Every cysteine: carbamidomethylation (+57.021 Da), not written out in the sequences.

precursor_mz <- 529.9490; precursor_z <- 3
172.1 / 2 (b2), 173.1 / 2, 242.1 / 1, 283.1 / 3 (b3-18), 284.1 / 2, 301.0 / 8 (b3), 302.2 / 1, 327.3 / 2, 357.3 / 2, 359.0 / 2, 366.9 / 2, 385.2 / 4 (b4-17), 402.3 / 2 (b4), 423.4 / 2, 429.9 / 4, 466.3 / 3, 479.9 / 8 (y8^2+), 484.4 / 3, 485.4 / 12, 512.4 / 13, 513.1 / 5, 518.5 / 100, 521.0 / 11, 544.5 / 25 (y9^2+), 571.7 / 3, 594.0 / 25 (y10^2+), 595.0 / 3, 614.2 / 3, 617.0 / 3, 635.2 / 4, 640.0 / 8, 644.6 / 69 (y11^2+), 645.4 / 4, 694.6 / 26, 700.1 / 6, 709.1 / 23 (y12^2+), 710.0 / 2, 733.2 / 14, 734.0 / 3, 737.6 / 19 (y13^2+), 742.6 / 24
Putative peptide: NGETVEIEIDKGKR (confidence 0.99)
Modified residues: none
Precursor mass error: -0.8 ppm
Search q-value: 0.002
Protein: Pyruvate carboxylase (pycA, A0A0H3JRU9)
Organism: Staphylococcus aureus
Measured neutral mass: 1586.825 Da
Stretches of unproven order: I7-R14

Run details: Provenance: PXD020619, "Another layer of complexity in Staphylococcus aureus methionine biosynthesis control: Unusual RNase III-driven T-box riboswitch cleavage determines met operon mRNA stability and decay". Sample organism: Staphylococcus aureus subsp. aureus str. Newman. Sample conditions: strain: Newman; material: cells; medium: chemically defined medium without methionine; treatment: methionine addition after methionine deprivation; dose: 10 mM methionine. Proteolysis: trypsin. Fragments were measured at unit resolution, so match them within 0.5 m/z.